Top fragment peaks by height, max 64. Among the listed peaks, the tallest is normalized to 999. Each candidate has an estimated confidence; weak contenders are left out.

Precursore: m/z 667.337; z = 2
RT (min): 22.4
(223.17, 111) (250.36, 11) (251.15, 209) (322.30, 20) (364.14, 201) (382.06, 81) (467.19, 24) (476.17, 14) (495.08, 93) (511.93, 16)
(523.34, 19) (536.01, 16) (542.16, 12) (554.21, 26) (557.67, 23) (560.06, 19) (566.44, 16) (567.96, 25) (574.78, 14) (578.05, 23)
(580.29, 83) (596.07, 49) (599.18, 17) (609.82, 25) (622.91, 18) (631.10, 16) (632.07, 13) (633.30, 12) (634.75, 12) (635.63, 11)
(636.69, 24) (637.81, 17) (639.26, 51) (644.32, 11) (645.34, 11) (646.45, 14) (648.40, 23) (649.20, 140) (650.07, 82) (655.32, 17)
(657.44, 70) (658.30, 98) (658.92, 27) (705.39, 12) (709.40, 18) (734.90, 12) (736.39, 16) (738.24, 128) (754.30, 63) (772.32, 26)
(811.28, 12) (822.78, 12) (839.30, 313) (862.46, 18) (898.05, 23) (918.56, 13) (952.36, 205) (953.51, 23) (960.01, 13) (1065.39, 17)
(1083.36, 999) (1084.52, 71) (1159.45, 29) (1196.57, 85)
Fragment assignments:
738.24 y7
839.30 y8
952.36 y9
1083.36 y10
1196.57 y11
251.15 b2
382.06 b3
495.08 b4
754.30 b7
1159.45 b11
364.14 b3-18
223.17 a2
467.19 a4
639.26 a6
580.29 y5 or b11(2+)
649.20 y6-18 or b6-18
658.30 p-18(2+)
953.51 y9 iso1
1084.52 y10 iso1
Hits:
1) HIMITASGSNFR [near certain]
Modifications: none | Formula: C57H92N18O17S | Theoretical neutral mass: 1332.6609 Da | Intensity explained: 77% | Bond coverage: 7 of 11 | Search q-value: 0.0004 | Source protein: L-rhamnulose 1-phosphate aldolase (C8U37_110109, A0A2T5IK56) | Location: 67-78 | Species: Trichococcus patagoniensis | Precursor neutral mass: 1332.659 Da | Order not fixed by the main ion series: A6-S7, G8-F11

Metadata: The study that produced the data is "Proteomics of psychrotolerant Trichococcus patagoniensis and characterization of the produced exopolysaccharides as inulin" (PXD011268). Sample origin: Trichococcus patagoniensis. The sample: strain: DSM 18806T; material: cells; treatment: growth at 30 °C; extract: French press lysate, in-gel tryptic digest; fraction: gel slice c. Proteins were cut into peptides with trypsin. Instrument: LTQ Orbitrap (fragmentation by CID). The fragment scans are low resolution (about ±0.5 m/z).